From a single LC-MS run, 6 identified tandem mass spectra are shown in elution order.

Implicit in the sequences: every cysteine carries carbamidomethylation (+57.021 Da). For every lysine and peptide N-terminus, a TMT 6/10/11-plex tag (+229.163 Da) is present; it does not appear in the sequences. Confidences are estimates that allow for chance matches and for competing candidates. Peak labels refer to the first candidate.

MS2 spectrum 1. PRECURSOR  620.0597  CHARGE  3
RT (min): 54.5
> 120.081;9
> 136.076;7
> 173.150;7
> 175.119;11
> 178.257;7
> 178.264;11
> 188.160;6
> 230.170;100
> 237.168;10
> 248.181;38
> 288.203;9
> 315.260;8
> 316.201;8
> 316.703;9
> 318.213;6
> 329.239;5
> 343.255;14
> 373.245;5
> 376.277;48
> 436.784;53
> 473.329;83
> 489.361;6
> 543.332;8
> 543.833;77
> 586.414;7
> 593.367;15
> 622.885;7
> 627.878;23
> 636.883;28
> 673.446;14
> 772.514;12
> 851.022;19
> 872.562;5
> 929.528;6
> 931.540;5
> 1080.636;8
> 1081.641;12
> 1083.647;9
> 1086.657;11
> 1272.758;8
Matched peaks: y1 +K (376.28), y2 +P (473.33), y2++ (237.17), y3 +L (586.41), y4 +S (673.45), y5 +V (772.51), b1 +I (343.26), b4 +KGD (872.56), b4++ (436.78), b6 +VD (1086.66), b6++ (543.83), b7++ +V (593.37), b8 +S (1272.76), b8++ (636.88), b8-H2O++ (627.88), a1 (315.26), whole tag (230.17)
Best hit: IKGDVDVSLPK
Conf.: 99%
Modifications: only the fixed ones
Elemental formula: C76[13C]12H151N16[15N]3O23
Matched intensity: 70%

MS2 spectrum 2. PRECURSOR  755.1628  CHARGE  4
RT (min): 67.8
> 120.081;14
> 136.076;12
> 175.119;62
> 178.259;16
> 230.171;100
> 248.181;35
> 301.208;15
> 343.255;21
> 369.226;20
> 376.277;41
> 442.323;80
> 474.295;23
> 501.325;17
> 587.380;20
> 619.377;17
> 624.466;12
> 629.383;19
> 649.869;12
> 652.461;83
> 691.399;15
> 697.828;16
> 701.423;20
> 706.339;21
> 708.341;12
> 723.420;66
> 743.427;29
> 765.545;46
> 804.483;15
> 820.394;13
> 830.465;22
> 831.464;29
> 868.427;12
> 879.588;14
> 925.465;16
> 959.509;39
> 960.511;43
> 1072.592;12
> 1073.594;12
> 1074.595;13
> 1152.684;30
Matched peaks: y1 +R (175.12), y12++ (706.34), y14++ +ID (820.39), b1 +L (343.26), b2 +V (442.32), b4 +PL (652.46), b5 +L (765.55), b6 +N (879.59), b9 +TGD (1152.68), y12-NH3++ (697.83), y15-NH3++ (868.43), a4 (624.47), Y immonium (136.08), whole tag (230.17)
Best hit: LVPLLNTGDIIIDGGNSEYRDTTRR
Conf.: 90%
Modifications: only the fixed ones
Elemental formula: C127[13C]4H218N37[15N]O43
Matched intensity: 47%

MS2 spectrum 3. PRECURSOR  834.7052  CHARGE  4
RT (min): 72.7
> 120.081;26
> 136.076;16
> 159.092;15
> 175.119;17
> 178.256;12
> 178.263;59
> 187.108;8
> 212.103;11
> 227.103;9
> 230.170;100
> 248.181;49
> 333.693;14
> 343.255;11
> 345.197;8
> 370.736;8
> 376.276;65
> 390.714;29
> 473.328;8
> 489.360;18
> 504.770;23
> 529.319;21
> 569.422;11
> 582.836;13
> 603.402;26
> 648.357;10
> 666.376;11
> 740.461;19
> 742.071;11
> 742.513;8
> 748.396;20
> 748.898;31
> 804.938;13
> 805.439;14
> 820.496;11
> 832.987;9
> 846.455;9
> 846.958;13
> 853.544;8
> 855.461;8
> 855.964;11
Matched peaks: y1 +K (376.28), y2 +L (489.36), y3 +N (603.40), y4 +H (740.46), y4++ (370.74), y5 +L (853.54), b6++ (582.84), b7++ +M (648.36), b9++ +AE (748.40), b10++ +L (804.94), b11++ +T (855.46), y12-NH3++ (805.44), y13-NH3++ (855.96), b11-H2O++ (846.46), F immonium (120.08), whole tag (230.17), b9++ isotope (748.90), b11-H2O++ isotope (846.96)
Best hit: FSKVEDMAELTCLNEASVLHNLK
Conf.: 90%
Modifications: only the fixed ones
Elemental formula: C138[13C]12H246N33[15N]3O44S2
Matched intensity: 52%

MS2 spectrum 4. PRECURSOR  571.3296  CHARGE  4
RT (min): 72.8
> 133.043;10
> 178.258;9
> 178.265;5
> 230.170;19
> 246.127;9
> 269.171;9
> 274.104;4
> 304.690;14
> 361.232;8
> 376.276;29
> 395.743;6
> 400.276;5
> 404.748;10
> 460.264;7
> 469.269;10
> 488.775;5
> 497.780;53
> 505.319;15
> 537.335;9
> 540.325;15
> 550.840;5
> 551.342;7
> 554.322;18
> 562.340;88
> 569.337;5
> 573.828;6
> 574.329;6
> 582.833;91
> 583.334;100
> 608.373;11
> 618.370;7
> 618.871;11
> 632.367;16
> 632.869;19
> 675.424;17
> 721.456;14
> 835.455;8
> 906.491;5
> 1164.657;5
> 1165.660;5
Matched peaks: y1 +K (376.28), y2 +E (505.32), y3 +G (562.34), y4 +I (675.42), y5 +C (835.46), y6 +A (906.49), b2 +VA (400.28), b3 +H (537.34), b3++ (269.17), b4 +A (608.37), b4++ (304.69), b5 +L (721.46), b5++ (361.23), b6++ +S (404.75), b7++ +E (469.27), b8++ +G (497.78), b9++ +L (554.32), b10 +G (1164.66), b10++ (582.83), b11++ +V (632.37), b6-H2O++ (395.74), b7-H2O++ (460.26), b8-H2O++ (488.78), b10-H2O++ (573.83), int. SEG (274.10), C(cam) immonium (133.04), whole tag (230.17), b10-H2O++ isotope (574.33), b10++ isotope (583.33), b11++ isotope (632.87), b10 isotope (1165.66)
Best hit: VAHALSEGLGVIACIGEK
Conf.: 99%
Modifications: only the fixed ones
Elemental formula: C95[13C]8H174N24[15N]2O29S
Matched intensity: 90%

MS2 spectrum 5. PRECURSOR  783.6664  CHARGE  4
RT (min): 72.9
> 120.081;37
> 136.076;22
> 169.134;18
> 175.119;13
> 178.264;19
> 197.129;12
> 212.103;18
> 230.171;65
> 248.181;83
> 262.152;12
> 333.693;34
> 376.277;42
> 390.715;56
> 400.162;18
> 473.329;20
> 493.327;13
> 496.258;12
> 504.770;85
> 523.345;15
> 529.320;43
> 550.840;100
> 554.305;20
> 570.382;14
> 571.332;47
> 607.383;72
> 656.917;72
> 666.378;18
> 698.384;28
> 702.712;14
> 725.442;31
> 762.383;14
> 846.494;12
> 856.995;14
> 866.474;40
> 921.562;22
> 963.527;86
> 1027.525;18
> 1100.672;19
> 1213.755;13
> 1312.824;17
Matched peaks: y1 +R (175.12), y6 (762.38), y9 +PPA (1027.53), b5++ (493.33), b6 +D (1100.67), b6++ (550.84), b7 +L (1213.76), b7++ (607.38), b8 +V (1312.82), b8++ (656.92), b9++ +H (725.44), b11+++ +FD (571.33), y6-CH4SO (698.38), y8-CH4SO (866.47), y9-CH4SO (963.53), int. HFD (400.16), F immonium (120.08), whole tag (230.17)
Best hit: KLGIDDLVHFDFMDPPAPETLM[Oxidation]R
Conf.: 90%
Modifications: oxidation on M22
Elemental formula: C136[13C]8H225N31[15N]2O40S2
Matched intensity: 54%

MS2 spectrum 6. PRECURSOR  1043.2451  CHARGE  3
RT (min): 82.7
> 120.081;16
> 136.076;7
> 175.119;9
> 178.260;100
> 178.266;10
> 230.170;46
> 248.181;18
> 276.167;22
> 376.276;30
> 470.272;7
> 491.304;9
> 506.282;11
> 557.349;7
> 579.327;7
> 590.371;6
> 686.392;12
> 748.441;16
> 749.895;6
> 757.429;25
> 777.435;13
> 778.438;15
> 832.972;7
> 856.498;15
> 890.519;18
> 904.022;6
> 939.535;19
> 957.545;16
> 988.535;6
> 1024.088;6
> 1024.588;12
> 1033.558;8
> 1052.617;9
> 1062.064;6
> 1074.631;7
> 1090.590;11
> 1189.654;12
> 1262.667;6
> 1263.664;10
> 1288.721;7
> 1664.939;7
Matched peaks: y1 +R (175.12), y9 (1033.56), y10 +G (1090.59), y11 +V (1189.65), y12 +V (1288.72), b3 +EVV (557.35), b4 +E (686.39), b5 +A (757.43), b6 +V (856.50), b7 +T (957.55), y16-CH4SO (1664.94), b7-H2O (939.54), b8-H2O (1052.62), Y immonium (136.08), whole tag (230.17)
Best hit: EVVEAVTIVETPPM[Oxidation]VVVGIVGYVETPR
Conf.: 90%
Modifications: oxidation on M14
Elemental formula: C139[13C]4H236N31[15N]O43S
Matched intensity: 36%

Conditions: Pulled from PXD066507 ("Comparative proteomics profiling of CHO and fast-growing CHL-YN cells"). Species: Cricetulus griseus. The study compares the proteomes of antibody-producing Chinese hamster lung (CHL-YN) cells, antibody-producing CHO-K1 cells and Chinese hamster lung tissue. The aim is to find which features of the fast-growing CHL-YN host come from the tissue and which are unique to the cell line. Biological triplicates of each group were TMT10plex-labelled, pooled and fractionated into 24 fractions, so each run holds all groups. RIPA lysis, DTT/iodoacetamide, SP3 cleanup, on-bead trypsin digestion, TMT10plex labelling, pooling, basic reversed-phase fractionation into 24 fractions; nanoLC C18 90 min gradient, Orbitrap Fusion Lumos, data-dependent top-15 HCD MS2. Conditions of this sample: tmt channels: CHO-K1-IgG cells, CHL-YN-IgG cells, lung tissue (triplicates); fraction: 12. enzyme=trypsin. Instrument used: Orbitrap Fusion Lumos. Fragmentation used: HCD.